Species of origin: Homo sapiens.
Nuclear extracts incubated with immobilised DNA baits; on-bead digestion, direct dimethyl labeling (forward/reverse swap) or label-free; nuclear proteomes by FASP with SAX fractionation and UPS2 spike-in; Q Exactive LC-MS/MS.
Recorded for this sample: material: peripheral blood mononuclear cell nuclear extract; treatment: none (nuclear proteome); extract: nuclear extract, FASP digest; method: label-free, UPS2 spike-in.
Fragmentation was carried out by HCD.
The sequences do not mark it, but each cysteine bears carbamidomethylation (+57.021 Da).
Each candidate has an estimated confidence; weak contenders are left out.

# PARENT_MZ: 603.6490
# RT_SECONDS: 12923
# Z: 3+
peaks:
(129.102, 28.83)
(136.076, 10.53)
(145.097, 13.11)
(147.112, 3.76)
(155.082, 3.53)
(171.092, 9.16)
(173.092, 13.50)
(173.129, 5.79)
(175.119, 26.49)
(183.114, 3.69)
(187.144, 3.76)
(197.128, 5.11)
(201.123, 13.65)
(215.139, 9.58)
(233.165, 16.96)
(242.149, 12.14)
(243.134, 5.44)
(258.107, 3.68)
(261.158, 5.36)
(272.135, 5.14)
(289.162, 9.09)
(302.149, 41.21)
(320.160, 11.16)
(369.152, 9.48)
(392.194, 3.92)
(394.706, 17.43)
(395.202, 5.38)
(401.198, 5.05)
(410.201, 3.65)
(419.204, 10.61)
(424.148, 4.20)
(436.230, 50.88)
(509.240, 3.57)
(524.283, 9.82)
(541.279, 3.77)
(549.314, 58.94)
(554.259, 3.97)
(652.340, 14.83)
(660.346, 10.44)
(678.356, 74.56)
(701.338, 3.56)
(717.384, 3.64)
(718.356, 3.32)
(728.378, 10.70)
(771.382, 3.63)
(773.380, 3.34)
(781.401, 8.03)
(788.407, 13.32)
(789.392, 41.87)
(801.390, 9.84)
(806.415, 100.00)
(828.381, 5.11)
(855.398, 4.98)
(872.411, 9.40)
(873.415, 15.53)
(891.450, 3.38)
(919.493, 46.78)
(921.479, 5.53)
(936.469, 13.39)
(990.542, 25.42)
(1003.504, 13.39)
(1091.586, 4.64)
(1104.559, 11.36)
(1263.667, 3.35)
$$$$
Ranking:
1) ATFIGNNTAIQEIFNR	0.99
Mods: none
Molecular formula: C80H125N23O25
Precursor error: +1.9 ppm
Intensity explained: 72%
Bond coverage: 11 of 15
From protein: Tubulin beta-1 chain (TUBB1, Q9H4B7)
Location: 365-380
Measured neutral mass: 1807.925 Da
Order taken from the database: A1-T2, I4-N7
Marked peaks:
* 175.119 = y1 +R
* 289.162 = y2 +N
* 436.230 = y3 +F
* 549.314 = y4 +I
* 678.356 = y5 +E
* 806.415 = y6 +Q
* 919.493 = y7 +I
* 990.542 = y8 +A
* 1091.586 = y9 +T
* 173.092 = b2 +AT
* 320.160 = b3 +F
* 718.356 = b7
* 272.135 = y2-NH3
* 419.204 = y3-NH3
* 788.407 = y6-H2O
* 789.392 = y6-NH3
* 394.706 = y6-H2O(2+)
* 395.202 = y6-NH3(2+)
* 155.082 = b2-H2O
* 302.149 = b3-H2O
* 801.390 = b8-H2O
* 873.415 = b9-NH3
* 145.097 = a2
* 215.139 = int(EI-CO)
* 233.165 = int(FI-CO)
* 242.149 = int(IQ)
* 243.134 = int(EI)
* 258.107 = int(QE)
* 261.158 = int(FI)